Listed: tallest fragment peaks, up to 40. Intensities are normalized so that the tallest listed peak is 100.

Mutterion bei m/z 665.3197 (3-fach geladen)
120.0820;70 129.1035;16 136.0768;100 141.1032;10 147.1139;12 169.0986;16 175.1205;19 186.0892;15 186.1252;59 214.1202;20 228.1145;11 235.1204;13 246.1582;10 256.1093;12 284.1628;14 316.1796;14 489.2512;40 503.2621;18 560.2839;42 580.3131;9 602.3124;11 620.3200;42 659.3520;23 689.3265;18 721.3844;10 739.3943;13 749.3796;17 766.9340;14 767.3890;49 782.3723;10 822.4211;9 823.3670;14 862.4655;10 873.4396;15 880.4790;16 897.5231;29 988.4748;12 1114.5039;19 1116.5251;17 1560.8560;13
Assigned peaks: {"120.0820": "Imm-F", "129.1035": "y_1-H2O", "136.0768": "Imm-Y", "147.1139": "y_1", "186.0892": "int GQ", "235.1204": "b_2", "316.1796": "b_3-H2O", "489.2512": "y_4-H2O", "602.3124": "b_6-H2O", "620.3200": "b_6", "739.3943": "a_7", "749.3796": "b_7-H2O", "767.3890": "b_7", "823.3670": "y_7", "862.4655": "b_8-H2O", "880.4790": "b_8"}
What it could be:
#1 HPVTGQFLYQDSNW[+15.9949]ASK (doubtful)
Observed mass: 1992.937 Da

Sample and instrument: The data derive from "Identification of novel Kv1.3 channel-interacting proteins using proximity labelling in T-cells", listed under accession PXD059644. The biological material was derived from Homo sapiens. Conditions of this sample: strain: Jurkat clone E6-1; material: cells; medium: RPMI-1640 with 10% FBS. Cleavage enzyme: trypsin. Tandem mass spectra were obtained on Q Exactive. Fragment m/z values are singly charged equivalents where a charge could be assigned, and as recorded otherwise.